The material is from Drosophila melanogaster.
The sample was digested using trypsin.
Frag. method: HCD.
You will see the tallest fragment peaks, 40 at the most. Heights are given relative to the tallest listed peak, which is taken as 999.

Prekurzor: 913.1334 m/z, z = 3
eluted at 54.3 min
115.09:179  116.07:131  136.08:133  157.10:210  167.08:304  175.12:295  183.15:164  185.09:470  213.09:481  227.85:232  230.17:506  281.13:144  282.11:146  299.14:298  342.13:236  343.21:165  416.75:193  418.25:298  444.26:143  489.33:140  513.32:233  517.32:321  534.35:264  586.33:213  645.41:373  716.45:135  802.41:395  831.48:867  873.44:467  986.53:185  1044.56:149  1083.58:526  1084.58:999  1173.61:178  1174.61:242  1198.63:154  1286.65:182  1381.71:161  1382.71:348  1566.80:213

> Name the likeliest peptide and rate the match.
STVK(+229.16)ADPDEPSPSNPLASEAATPAR (0.99)

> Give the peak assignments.
831.48 -> b6+ | 1083.58 -> y11+ | 230.17 -> cleaved tag | 873.44 -> y9+ | 802.41 -> y8+ | 645.41 -> b4+ | 299.14 -> int. PSN | 175.12 -> y1+ | 342.13 -> int. PDE | 586.33 -> y6+ | 986.53 -> y10+ | 343.21 -> y3+ | 1381.71 -> y14+ | 281.13 -> int. PSN-H2O | 444.26 -> y4+ | 716.45 -> b5+

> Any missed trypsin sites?
The chain stayed uncut after K4, which makes 1.

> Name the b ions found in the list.
b4, b5 and b6.